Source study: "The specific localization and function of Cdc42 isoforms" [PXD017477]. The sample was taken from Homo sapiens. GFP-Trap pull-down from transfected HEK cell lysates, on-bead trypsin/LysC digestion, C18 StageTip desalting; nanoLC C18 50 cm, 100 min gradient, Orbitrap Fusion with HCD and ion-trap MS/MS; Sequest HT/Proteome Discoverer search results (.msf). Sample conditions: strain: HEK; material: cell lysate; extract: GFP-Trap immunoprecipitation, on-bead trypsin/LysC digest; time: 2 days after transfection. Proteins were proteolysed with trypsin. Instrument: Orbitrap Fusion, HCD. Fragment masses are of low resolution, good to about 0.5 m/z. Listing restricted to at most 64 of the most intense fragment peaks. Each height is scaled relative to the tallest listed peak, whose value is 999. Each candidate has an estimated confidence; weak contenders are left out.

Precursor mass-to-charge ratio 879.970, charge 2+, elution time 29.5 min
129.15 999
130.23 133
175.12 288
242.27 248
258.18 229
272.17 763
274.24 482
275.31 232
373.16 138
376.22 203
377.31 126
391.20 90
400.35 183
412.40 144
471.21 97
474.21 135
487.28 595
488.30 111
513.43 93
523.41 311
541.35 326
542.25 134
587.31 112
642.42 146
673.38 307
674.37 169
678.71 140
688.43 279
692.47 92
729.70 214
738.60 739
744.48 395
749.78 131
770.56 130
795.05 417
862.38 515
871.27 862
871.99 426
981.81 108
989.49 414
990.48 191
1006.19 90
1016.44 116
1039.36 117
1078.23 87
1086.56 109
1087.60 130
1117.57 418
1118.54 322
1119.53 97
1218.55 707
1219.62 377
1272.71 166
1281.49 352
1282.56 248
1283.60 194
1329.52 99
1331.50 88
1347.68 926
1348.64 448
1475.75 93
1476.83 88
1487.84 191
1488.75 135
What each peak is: y1 at 175.12; y2 at 272.17; y3 at 400.35; b4 at 412.40; y4 at 487.28; y4 M+1 at 488.30; a5 at 513.43; b5-H2O at 523.41; b5 at 541.35; b5 M+1 at 542.25; b6 at 642.42; y5 at 673.38; y12++ at 738.60; y6 at 744.48; b7 at 770.56; y13++ at 795.05; parent-H2O++ at 871.27; y8 at 989.49; y8 M+1 at 990.48; b10 at 1086.56; y9 at 1117.57; y9 M+1 at 1118.54; y10 at 1218.55; y10 M+1 at 1219.62; b11 at 1272.71; y11 at 1347.68; y11 M+1 at 1348.64; y12 at 1475.75; y12 M+1 at 1476.83; b13 at 1487.84; b13 M+1 at 1488.75
Peptide: LGLKETQNMAWSKPR, near certain
Chemical formula: C77H127N23O22S
Monoisotopic mass: 1757.9247 Da
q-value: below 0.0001
Protein: Mitochondrial import inner membrane translocase subunit Tim23 (TIMM23, O14925)
Protein's organism: Homo sapiens
Neutral mass: 1757.925 Da
Order not shown by the fragments: L1-G2, N8-M9